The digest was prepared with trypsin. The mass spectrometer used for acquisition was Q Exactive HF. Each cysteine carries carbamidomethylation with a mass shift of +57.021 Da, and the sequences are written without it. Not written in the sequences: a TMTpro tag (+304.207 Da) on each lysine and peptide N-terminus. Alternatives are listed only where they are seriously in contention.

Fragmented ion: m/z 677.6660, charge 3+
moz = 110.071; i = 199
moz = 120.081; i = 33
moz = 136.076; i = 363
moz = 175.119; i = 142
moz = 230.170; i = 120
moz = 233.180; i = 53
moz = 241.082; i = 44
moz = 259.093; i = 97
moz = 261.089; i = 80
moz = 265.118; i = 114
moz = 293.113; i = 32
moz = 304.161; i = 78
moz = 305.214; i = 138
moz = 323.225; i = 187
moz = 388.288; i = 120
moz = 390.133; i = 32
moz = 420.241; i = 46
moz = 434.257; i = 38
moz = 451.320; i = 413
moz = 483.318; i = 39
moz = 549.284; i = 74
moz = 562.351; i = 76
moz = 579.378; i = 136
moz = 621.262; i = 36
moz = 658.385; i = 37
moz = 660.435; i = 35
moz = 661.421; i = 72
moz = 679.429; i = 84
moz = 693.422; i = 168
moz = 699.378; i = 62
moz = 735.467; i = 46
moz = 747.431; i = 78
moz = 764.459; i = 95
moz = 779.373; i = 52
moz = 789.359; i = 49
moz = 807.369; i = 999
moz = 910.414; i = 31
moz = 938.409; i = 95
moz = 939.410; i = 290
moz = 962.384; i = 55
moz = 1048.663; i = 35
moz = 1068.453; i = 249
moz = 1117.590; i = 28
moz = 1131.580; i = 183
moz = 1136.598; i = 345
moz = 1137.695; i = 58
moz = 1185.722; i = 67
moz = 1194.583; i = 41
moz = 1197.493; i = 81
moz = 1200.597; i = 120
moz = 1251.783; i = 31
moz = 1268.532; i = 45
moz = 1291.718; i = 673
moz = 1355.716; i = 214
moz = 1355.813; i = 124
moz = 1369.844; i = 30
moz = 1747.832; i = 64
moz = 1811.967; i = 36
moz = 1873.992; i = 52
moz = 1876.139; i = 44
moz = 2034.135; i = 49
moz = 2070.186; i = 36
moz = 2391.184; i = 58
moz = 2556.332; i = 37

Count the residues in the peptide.
12 residues.

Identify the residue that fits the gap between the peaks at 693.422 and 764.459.
Measured gap 71.037 versus residue mass 71.037: a match to alanine (A).

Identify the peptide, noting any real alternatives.
DEEEMEEAANQK (99%)

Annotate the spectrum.
807.37,b4
451.32,y1
693.42,y3
305.21,cleaved tag
579.38,y2
938.41,b5
764.46,y4
747.43,y4-NH3
562.35,y2-NH3
549.28,b2
779.37,a4
789.36,b4-H2O
420.24,b1
390.13,internal EEM
910.41,a5

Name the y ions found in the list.
y1, y2, y3 and y4.

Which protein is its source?
Voltage-dependent N-type calcium channel subunit alpha-1B (Cacna1b, Q02294), residues 722 to 733 (not unique: other genes encoding it, 1).

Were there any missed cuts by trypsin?
Missed cleavages: none.